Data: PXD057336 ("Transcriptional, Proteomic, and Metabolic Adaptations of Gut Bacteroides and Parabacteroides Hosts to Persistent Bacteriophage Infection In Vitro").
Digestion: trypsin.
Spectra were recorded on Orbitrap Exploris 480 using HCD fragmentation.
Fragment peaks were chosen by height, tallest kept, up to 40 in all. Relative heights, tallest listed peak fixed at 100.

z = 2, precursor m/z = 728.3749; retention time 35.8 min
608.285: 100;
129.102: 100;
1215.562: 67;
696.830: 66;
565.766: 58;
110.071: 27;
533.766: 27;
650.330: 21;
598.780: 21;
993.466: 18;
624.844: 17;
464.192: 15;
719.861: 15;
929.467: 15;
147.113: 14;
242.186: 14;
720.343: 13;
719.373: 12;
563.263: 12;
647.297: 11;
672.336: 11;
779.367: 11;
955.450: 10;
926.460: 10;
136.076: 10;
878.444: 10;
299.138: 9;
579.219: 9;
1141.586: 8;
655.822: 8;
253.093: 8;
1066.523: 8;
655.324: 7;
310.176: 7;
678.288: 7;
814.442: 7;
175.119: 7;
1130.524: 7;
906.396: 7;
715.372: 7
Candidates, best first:
1) GVSASKEDVHN[Deamidated]AIK 70%
Annotation: 147.113 y1; 926.460 y8; 1141.586 y10; 650.330 y12 2+; 563.263 b11 2+; 598.780 b12 2+; 655.324 b13 2+; 242.186 y2-H2O; 993.466 b10-NH3; 129.102 a2; 719.373 parent-H2O 2+; 719.861 parent-NH3 2+; 110.071 immonium H; 655.822 b13 2+ isotope